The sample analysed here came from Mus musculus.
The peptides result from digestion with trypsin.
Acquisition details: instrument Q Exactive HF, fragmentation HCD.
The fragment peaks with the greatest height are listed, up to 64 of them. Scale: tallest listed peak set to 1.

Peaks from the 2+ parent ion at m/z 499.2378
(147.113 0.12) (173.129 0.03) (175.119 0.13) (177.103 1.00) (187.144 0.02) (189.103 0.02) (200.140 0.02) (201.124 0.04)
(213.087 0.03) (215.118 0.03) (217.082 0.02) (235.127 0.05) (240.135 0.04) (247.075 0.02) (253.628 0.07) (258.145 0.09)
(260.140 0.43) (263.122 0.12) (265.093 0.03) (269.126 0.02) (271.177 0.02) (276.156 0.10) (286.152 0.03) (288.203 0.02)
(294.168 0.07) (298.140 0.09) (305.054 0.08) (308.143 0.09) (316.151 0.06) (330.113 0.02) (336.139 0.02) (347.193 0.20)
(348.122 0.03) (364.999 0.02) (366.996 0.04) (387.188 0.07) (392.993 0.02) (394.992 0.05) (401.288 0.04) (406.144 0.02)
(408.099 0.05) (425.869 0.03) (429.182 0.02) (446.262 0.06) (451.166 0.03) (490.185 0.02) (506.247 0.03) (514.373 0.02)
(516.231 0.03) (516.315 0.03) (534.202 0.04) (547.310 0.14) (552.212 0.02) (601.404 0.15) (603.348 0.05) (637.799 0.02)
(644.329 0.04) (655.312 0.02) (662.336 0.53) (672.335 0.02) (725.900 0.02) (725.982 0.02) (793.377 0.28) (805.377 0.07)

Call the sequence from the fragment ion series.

Precursor record: m/z 499.2378 | charge 2+ | neutral mass 996.461 Da.

y ladder, starting at 19.018 for water plus a proton, read from the C-terminus:
y1 147.113: +128.095 = K
y2 276.156: +129.043 = E
y3 347.193: +71.037 = A
y4 446.262: +99.069 = V
y5 547.310: +101.048 = T
y6 662.336: +115.026 = D
y7 793.377: +131.041 = M
Subtracting the last y ion from MH+: 204.09 = F with the terminal +57.02

For the b series, read from the N-terminus and start from a proton (1.007):
b(n) 336.139: +335.132 = unidentified residues
b(n) 451.166: +115.027 = D
b(n) 552.212: +101.046 = T

So the match is (cam)-FMDTVAEK, and its mass works out to 996.459 Da.

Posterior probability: 0.85
Fragment matches: 147.113 y(1), 173.129 internal TV-CO, 177.103 a(1), 201.124 internal TV, 215.118 y(4)-NH3(2+), 217.082 internal DT, 247.075 internal MD, 258.145 y(2)-H2O, 276.156 y(2), 298.140 internal DTV-H2O, 308.143 a(2), 316.151 internal DTV, 330.113 internal MDT-H2O, 336.139 b(2), 347.193 y(3), 348.122 internal MDT, 387.188 internal DTVA, 446.262 y(4), 451.166 b(3), 534.202 b(4)-H2O, 547.310 y(5), 552.212 b(4), 644.329 y(6)-H2O, 662.336 y(6), 793.377 y(7)